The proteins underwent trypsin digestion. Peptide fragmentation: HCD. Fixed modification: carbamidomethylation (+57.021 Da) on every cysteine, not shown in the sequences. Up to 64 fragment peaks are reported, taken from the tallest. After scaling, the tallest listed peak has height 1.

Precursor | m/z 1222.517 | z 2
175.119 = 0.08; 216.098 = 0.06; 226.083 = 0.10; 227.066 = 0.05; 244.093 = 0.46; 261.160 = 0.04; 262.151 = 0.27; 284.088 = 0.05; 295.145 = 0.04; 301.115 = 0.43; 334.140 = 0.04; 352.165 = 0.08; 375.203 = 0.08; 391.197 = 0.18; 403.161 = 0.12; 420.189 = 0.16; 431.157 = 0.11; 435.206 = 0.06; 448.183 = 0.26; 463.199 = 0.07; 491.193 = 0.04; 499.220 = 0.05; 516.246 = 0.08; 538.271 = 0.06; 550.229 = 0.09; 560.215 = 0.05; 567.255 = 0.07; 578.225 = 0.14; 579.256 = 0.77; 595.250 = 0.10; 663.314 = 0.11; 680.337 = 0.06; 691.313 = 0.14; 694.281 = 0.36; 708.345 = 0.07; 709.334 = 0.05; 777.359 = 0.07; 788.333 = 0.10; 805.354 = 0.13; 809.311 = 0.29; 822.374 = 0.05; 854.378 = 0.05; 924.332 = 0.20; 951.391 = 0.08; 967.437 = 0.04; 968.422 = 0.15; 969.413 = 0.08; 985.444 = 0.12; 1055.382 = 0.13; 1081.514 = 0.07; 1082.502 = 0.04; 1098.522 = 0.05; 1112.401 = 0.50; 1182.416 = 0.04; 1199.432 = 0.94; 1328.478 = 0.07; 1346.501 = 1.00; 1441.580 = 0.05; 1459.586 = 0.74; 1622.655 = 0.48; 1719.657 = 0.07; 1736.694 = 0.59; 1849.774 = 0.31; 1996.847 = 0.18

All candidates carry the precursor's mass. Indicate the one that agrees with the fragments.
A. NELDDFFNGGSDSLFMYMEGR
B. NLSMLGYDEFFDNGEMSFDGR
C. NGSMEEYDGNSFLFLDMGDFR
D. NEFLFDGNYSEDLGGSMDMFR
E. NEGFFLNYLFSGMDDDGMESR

Option E: NEGFFLNYLFSGMDDDGMESR. Matched b and y ions by option: 2 for A, 1 for B, 1 for C, 2 for D and 23 for E.

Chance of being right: 0.99
Interpreted peaks: y1 175.119; y2 262.151; y3 391.197; y5 579.256; y6 694.281; y7 809.311; y8 924.332; y9 1055.382; y10 1112.401; y11 1199.432; y12 1346.501; y13 1459.586; y14 1622.655; y15 1736.694; y16 1849.774; y17 1996.847; b2 244.093; b3 301.115; b4 448.183; b5 595.250; b7 822.374; b8 985.444; b9 1098.522; y11-NH3 1182.416; y13-H2O 1441.580; y15-NH3 1719.657; b2-H2O 226.083; b2-NH3 227.066; b3-NH3 284.088; b4-NH3 431.157; b5-NH3 578.225; b6-NH3 691.313; b7-NH3 805.354; b8-H2O 967.437; b8-NH3 968.422; a2 216.098; a4 420.189; a5 567.255; internal FL 261.160; internal FF 295.145; internal EGF 334.140; internal GFF 352.165; internal FLN 375.203; internal FLNY 538.271